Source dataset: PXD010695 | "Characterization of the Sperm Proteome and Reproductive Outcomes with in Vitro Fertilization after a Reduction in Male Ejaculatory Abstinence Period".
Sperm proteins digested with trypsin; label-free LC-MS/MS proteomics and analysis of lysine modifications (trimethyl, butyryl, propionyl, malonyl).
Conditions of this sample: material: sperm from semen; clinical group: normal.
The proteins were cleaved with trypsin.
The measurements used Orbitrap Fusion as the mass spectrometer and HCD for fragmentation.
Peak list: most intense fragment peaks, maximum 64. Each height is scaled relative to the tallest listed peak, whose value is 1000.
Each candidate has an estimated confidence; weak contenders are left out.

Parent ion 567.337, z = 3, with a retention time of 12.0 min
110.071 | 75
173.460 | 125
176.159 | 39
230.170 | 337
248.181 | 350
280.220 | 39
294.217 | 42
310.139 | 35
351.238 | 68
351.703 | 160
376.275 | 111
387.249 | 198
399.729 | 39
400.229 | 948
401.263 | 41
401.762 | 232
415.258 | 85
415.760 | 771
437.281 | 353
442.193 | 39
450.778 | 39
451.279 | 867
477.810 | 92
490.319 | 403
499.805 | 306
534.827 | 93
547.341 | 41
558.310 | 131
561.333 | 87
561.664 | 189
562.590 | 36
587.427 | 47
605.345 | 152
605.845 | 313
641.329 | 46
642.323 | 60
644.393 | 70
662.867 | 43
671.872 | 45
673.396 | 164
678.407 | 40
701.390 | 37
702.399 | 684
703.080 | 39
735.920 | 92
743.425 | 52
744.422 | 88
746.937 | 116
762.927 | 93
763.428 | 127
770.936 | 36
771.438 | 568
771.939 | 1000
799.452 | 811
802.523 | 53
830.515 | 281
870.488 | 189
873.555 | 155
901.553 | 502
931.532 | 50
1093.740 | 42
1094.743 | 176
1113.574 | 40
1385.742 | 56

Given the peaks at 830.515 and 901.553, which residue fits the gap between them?
A gap of 71.038 fits alanine (A), residue mass 71.037.

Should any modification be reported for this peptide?
Yes, namely a TMT 6/10/11-plex tag on the N-terminus, a TMT 6/10/11-plex tag on K1 and a TMT 6/10/11-plex tag on K9.

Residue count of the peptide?
The peptide is 9 residues long.

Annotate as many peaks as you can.
mz,ion
230.170,tag ion
294.217,b1^2
310.139,int PPD
351.238,b2^2
351.703,y4^2
376.275,y1
400.229,y5^2
415.760,b3^2
451.279,b4^2
490.319,y2
499.805,b5^2
561.333,prec-18^3
561.664,prec-17^3
587.427,b1
605.345,y3
605.845,b7^2
662.867,b8^2
702.399,y4
799.452,y5
802.523,a3
830.515,b3
870.488,y6
873.555,a4
901.553,b4
1113.574,y8

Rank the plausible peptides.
{"(+229.16)-K(+229.16)NEAPPDNK(+229.16)": 0.99}

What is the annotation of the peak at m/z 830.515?
What appears at m/z 830.515 is b3, namely the first 3 residues (KNE), charge 1+.